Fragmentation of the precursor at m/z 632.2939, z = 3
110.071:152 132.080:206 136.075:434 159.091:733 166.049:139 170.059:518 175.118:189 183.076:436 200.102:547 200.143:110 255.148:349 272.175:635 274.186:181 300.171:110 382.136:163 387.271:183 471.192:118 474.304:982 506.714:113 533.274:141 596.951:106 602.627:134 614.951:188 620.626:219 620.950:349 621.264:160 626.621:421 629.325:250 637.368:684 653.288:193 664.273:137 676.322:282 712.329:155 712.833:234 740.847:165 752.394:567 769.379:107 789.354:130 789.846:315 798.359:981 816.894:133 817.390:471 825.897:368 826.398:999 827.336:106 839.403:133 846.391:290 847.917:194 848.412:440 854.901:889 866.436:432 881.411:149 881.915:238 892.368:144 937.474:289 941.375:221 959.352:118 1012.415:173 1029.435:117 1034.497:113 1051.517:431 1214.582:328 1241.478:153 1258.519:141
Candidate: WLDEHYNANDYSIVR (almost certain, 99%)
Monoisotopic mass: 1893.8646 Da; Share of listed intensity explained: 58%; Backbone bonds with an ion: 14 of 14; Order not fixed by the main ion series: none
Fragment ions: y4 = 474.304, y13 2+ = 798.359, y14 2+ = 854.901, imm. W = 159.091, y5 = 637.368, a2 = 272.175, y6 = 752.394, imm. Y = 136.075, y7 = 866.436, y9 = 1051.517, p-NH3 3+ = 626.621, y10 = 1214.582, y13-NH3 2+ = 789.846, y14-NH3 2+ = 846.391, y8 = 937.474, y11 2+ = 676.322, b7-NH3 = 941.375, y1 = 175.118, y3 = 387.271, y2 = 274.186, b8-NH3 = 1012.415, y12 2+ = 740.847, int(DEH) = 382.136, b10-NH3 = 1241.478, imm. H = 110.071, b10 = 1258.519, y13-H2O 2+ = 789.354, b7-NH3 2+ = 471.192, b8 = 1029.435, y9-NH3 = 1034.497, b8-NH3 2+ = 506.714, b2 = 300.171

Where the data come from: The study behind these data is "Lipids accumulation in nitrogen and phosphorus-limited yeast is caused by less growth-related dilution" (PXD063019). Organisms in this study: Yarrowia lipolytica and Rhodotorula toruloides. Sample details: strain: IFO0880; material: cells; method: label-free data-dependent acquisition, Orbitrap Fusion Lumos. The digest was prepared with trypsin. Fragmentation by HCD.